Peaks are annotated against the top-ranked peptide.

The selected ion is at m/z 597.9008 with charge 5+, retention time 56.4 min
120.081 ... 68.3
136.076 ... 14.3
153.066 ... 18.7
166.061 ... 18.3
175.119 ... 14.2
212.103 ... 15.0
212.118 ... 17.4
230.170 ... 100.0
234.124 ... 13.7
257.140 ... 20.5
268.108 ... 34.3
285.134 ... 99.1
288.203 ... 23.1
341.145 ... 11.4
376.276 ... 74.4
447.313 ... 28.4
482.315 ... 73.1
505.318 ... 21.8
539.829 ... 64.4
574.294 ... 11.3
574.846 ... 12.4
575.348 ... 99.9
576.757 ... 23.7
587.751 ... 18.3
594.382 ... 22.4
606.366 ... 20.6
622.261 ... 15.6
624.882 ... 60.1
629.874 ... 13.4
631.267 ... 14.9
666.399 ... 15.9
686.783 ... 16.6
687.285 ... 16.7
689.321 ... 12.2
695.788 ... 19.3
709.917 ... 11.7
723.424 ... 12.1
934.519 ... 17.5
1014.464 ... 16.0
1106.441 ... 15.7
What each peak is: y1 +K(+229.16) at 376.276; y2 +E at 505.318; y3 +T at 606.366; y4²⁺ +K(+229.16) at 482.315; y5²⁺ +D at 539.829; y6²⁺ +A at 575.348; y7²⁺ +V at 624.882; b2 +FH at 285.134; b8 at 1014.464; b9²⁺ +C(+57.02) at 587.751; b10²⁺ +S at 631.267; b11²⁺ +E at 695.788; b4-H2O²⁺ at 234.124; b10-H2O²⁺ at 622.261; b11-H2O²⁺ at 686.783; a2 at 257.140; imm F at 120.081; intact tag at 230.170; b11-H2O²⁺ 13C at 687.285
Suggested sequence: FHTVRDEEC(+57.02)SELSM(+15.99)VADK(+229.16)TEK(+229.16)
Confidence: secure
Modified residues: carbamidomethylation on C9, oxidation on M14, a TMT 6/10/11-plex tag on K18 and a TMT 6/10/11-plex tag on K21
Mass error: +1.7 ppm
Share of listed intensity explained: 70%
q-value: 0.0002

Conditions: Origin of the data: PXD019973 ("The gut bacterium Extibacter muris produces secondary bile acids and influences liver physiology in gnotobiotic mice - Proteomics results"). Sample origin: Mus musculus. Recorded for this sample: material: liver. Digestion protease: trypsin. MS/MS acquired on Q Exactive HF.